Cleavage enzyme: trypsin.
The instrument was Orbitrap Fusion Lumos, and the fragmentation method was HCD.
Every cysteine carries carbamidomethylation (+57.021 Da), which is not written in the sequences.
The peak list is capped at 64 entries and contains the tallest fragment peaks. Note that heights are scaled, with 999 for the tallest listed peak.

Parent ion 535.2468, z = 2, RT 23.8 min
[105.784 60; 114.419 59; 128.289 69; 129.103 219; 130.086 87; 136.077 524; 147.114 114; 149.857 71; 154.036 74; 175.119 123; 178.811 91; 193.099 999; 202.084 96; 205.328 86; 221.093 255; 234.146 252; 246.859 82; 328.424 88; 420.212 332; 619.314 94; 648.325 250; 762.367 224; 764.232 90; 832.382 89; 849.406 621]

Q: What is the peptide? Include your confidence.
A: GYSNLDGESK
Estimated confidence: 99%

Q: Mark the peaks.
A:
- y1, 147.114
- y2, 234.146
- y4, 420.212
- y6, 648.325
- y7, 762.367
- y8, 849.406
- b2, 221.093
- y1-H2O, 129.103
- y1-NH3, 130.086
- y8-NH3, 832.382
- a2, 193.099
- internal SN, 202.084
- imm(Y), 136.077

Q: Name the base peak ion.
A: m/z 193.099 is identified as a2, representing the first 2 residues (GY), charge 1+, minus CO.

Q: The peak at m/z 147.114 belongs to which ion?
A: Ion: y1. m/z: 147.114. Corresponds to the last residue (K), charge 1+.

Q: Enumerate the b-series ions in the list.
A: b2.

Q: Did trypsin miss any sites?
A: None.